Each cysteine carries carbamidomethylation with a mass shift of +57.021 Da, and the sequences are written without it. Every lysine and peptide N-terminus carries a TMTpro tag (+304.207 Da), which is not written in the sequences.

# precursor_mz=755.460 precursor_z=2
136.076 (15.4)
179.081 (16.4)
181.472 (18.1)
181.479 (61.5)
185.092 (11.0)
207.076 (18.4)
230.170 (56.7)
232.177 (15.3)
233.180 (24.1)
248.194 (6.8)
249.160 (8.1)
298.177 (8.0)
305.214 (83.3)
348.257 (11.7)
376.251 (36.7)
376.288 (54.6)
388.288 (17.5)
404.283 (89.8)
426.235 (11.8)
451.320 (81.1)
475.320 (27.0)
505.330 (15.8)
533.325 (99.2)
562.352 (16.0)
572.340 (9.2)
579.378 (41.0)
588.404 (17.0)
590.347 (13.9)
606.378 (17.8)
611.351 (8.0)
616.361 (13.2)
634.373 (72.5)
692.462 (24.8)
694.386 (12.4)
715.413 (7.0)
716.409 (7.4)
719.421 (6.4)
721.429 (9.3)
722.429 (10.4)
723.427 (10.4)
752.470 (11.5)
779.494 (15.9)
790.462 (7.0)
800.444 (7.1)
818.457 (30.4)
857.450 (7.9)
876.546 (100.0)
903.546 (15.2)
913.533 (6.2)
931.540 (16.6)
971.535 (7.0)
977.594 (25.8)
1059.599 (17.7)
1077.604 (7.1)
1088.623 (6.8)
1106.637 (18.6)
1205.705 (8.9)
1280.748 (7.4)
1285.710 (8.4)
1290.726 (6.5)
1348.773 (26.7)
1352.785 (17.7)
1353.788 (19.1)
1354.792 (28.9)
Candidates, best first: {"VETPSLQK": "near certain, 99%"}
Modifications: only the fixed ones; Elemental formula: C55[13C]14H118N12[15N]4O20; Explained intensity: 60%; Taxon: Mus musculus; Neutral mass: 1508.905 Da; Residues whose order the peaks leave open: none
Identified fragments: 451.320 -> y1 | 579.378 -> y2 | 692.462 -> y3 | 779.494 -> y4 | 876.546 -> y5 | 977.594 -> y6 | 1106.637 -> y7 | 404.283 -> b1 | 533.325 -> b2 | 634.373 -> b3 | 818.457 -> b5 | 931.540 -> b6 | 1059.599 -> b7 | 562.352 -> y2-17 | 1088.623 -> y7-18 | 616.361 -> b3-18 | 800.444 -> b5-18 | 913.533 -> b6-18 | 376.288 -> a1 | 505.330 -> a2 | 606.378 -> a3 | 790.462 -> a5 | 903.546 -> a6 | 185.092 -> internal-PS | 298.177 -> internal-PSL | 426.235 -> internal-PSLQ | 305.214 -> whole tag

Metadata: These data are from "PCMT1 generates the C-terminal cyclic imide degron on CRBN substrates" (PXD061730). Organisms in this study: Homo sapiens and Mus musculus. Sample details: run type: fraction series; material: hippocampus; tmt channels: wild type and Crbn knockout mice (4 each); fraction: 10. Digested with trypsin. Which instrument and fragmentation? Orbitrap Eclipse and HCD.